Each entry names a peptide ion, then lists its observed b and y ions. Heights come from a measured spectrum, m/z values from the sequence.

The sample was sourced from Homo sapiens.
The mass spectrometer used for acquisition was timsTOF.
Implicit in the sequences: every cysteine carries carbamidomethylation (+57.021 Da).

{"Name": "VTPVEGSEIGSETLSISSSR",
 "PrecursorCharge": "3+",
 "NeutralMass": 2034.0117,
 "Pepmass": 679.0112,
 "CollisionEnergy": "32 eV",
 "ions": [[562.283, 370, "y11++"], [583.309, 652, "b6+"], [618.825, 1000, "y12++"], [670.341, 427, "b7+"], [683.346, 841, "y13++"], [799.383, 239, "b8+"], [1123.559, 551, "y11+"], [1365.686, 239, "y13+"]]}

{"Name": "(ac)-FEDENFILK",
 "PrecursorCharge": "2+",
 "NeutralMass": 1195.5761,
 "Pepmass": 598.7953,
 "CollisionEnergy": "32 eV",
 "ions": [[260.197, 495, "y2+"], [319.129, 812, "b2+"], [373.281, 245, "y3+"], [434.156, 571, "b3+"], [520.349, 415, "y4+"], [563.198, 684, "b4+"], [634.392, 264, "y5+"], [677.241, 217, "b5+"], [763.435, 283, "y6+"], [824.310, 580, "b6+"], [878.462, 1000, "y7+"], [937.394, 193, "b7+"], [1007.504, 967, "y8+"], [1050.478, 127, "b8+"]]}

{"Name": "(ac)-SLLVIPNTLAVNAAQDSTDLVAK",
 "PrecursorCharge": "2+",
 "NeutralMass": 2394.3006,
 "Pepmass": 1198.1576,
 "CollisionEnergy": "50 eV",
 "ions": [[317.218, 518, "y3+"], [356.218, 812, "b3+"], [455.286, 1000, "b4+"], [545.329, 341, "y5+"], [568.370, 341, "b5+"], [733.409, 541, "y7+"], [880.514, 394, "b8+"], [976.495, 353, "y9+"], [993.598, 382, "b9+"], [1047.532, 253, "y10+"], [1064.635, 353, "b10+"], [1118.569, 229, "y11+"], [1163.703, 259, "b11+"], [1232.612, 206, "y12+"], [1348.783, 329, "b13+"], [1402.717, 323, "y14+"], [1547.879, 300, "b15+"]]}

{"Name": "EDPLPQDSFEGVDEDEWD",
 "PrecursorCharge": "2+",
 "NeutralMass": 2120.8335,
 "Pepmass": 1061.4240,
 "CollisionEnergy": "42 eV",
 "ions": [[245.077, 411, "b2+"], [320.124, 675, "y2+"], [342.130, 301, "b3+"], [449.167, 951, "y3+"], [455.214, 693, "b4+"], [552.266, 380, "b5+"], [564.194, 442, "y4+"], [680.325, 472, "b6+"], [693.236, 350, "y5+"], [795.352, 564, "b7+"], [808.263, 1000, "y6+"], [882.384, 822, "b8+"], [907.332, 239, "y7+"], [964.353, 294, "y8+"], [1029.452, 399, "b9+"], [1093.396, 344, "y9+"], [1158.495, 368, "b10+"], [1215.516, 399, "b11+"], [1314.585, 951, "b12+"], [1429.612, 577, "b13+"], [1442.523, 196, "y12+"], [1558.654, 307, "b14+"], [1667.634, 583, "y14+"], [1673.681, 282, "b15+"]]}

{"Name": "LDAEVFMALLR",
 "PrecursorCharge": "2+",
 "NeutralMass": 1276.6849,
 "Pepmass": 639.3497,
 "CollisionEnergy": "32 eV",
 "ions": [[229.118, 311, "b2+"], [300.155, 727, "b3+"], [429.198, 509, "b4+"], [472.324, 1000, "y4+"], [528.266, 651, "b5+"], [603.365, 443, "y5+"], [675.335, 217, "b6+"], [750.433, 783, "y6+"], [849.502, 727, "y7+"], [877.412, 396, "b8+"], [990.496, 453, "b9+"], [1049.581, 509, "y9+"], [1164.608, 387, "y10+"]]}

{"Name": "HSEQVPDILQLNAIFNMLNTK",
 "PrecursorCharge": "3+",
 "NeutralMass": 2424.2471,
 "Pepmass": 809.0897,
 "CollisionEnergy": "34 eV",
 "ions": [[248.160, 183, "y2+"], [362.203, 637, "y3+"], [397.177, 350, "b7++"], [453.719, 513, "b8++"], [475.287, 307, "y4+"], [482.199, 444, "b4+"], [510.261, 719, "b9++"], [574.291, 337, "b10++"], [581.268, 1000, "b5+"], [583.305, 235, "y10++"], [606.328, 183, "y5+"], [630.833, 886, "b11++"], [639.847, 232, "y11++"], [687.854, 359, "b12++"], [703.877, 402, "y12++"], [720.371, 604, "y6+"], [723.373, 137, "b13++"], [760.419, 373, "y13++"], [779.915, 258, "b14++"], [793.348, 526, "b7+"], [853.449, 108, "b15++"], [867.439, 676, "y7+"], [906.432, 396, "b8+"], [910.471, 288, "b16++"], [923.001, 686, "y16++"], [975.991, 301, "b17++"], [980.523, 471, "y8+"], [1019.516, 340, "b9+"], [1032.533, 114, "b18++"], [1051.560, 454, "y9+"], [1140.078, 212, "b20++"], [1147.574, 389, "b10+"], [1165.603, 356, "y10+"], [1260.658, 180, "b11+"], [1278.688, 101, "y11+"], [1406.746, 301, "y12+"], [1445.738, 114, "b13+"]]}

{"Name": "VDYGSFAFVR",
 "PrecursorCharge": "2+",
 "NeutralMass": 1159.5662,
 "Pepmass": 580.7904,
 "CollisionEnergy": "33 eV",
 "ions": [[274.187, 313, "y2+"], [492.293, 113, "y4+"], [639.361, 150, "y5+"], [726.393, 80, "y6+"], [783.415, 1000, "y7+"], [946.478, 63, "y8+"], [1061.505, 110, "y9+"]]}

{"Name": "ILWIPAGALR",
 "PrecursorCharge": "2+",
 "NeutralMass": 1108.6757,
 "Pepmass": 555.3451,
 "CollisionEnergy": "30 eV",
 "ions": [[413.255, 393, "b3+"], [416.262, 502, "y4+"], [487.299, 376, "y5+"], [526.339, 305, "b4+"], [584.352, 1000, "y6+"], [697.436, 260, "y7+"], [883.515, 339, "y8+"], [996.599, 142, "y9+"]]}

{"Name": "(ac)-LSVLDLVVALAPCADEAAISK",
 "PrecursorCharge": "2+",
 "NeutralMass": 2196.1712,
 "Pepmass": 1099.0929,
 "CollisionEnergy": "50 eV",
 "ions": [[570.313, 830, "b5+"], [782.466, 330, "b7+"], [881.534, 309, "b8+"], [952.571, 638, "b9+"], [1061.493, 564, "y10+"], [1132.530, 1000, "y11+"], [1136.693, 479, "b11+"], [1316.651, 415, "y13+"]]}

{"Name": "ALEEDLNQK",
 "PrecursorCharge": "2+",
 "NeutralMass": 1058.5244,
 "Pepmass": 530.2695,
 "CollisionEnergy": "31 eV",
 "ions": [[275.171, 187, "y2+"], [389.214, 885, "y3+"], [502.298, 213, "y4+"], [558.241, 107, "b5+"], [617.325, 175, "y5+"], [671.325, 123, "b6+"], [746.368, 612, "y6+"], [785.368, 81, "b7+"], [875.411, 1000, "y7+"], [913.426, 101, "b8+"], [988.495, 87, "y8+"]]}

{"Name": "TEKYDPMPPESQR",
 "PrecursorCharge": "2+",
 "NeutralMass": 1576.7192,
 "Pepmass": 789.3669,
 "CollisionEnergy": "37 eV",
 "ions": [[390.210, 467, "y3+"], [522.256, 757, "b4+"], [616.305, 580, "y5+"], [637.283, 580, "b5+"], [713.358, 1000, "y6+"], [844.398, 542, "y7+"], [941.451, 234, "y8+"], [1056.478, 841, "y9+"], [1059.482, 486, "b9+"]]}

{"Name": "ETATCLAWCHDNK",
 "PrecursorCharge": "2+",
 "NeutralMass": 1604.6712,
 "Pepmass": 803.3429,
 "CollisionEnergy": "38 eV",
 "ions": [[261.156, 743, "y2+"], [376.183, 525, "y3+"], [403.182, 287, "b4+"], [513.242, 1000, "y4+"], [563.213, 802, "b5+"], [673.272, 881, "y5+"], [747.334, 564, "b7+"], [859.352, 683, "y6+"], [930.389, 535, "y7+"], [933.413, 515, "b8+"], [1043.473, 555, "y8+"], [1203.503, 544, "y9+"], [1345.530, 307, "b11+"]]}